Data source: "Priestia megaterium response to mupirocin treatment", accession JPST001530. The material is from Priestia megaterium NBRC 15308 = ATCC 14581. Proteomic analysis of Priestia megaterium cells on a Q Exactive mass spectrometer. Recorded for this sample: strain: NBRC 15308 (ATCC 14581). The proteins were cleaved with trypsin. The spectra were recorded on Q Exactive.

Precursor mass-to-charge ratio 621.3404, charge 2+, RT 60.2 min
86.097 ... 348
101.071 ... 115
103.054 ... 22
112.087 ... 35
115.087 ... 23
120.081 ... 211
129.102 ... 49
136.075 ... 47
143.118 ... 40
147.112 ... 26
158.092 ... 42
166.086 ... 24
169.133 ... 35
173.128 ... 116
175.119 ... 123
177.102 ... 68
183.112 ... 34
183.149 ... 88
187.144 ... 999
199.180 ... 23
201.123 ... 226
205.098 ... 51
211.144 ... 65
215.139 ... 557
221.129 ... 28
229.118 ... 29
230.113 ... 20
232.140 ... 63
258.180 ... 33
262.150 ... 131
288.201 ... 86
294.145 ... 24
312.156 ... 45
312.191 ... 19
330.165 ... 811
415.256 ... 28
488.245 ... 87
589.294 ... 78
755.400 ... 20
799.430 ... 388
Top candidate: TLDIPITPESR
Probability: 99%
Modified residues: none
Molecular formula: C54H92N14O19
Mass error: -0.1 ppm
Matched intensity: 77%
Protein match: Zinc metalloprotease (rseP, A0A0B6AKK3)
Residues: 260-270
Taxon: Priestia megaterium
Neutral mass: 1240.666 Da
Stretches of unproven order: T1-L2, P5-I6, P8-E9
Fragment assignments:
ion	m/z
imm(L/I)	86.097
imm(R-NH3)	112.087
y1-NH3	158.092
y1	175.119
int. IP-CO	183.149
a2	187.144
int. LD-CO	201.123
int. IP	211.144
b2	215.139
int. LD	229.118
y2	262.150
b3-H2O	312.156
int. PIT	312.191
b3	330.165
y4	488.245
y5	589.294
y7	799.430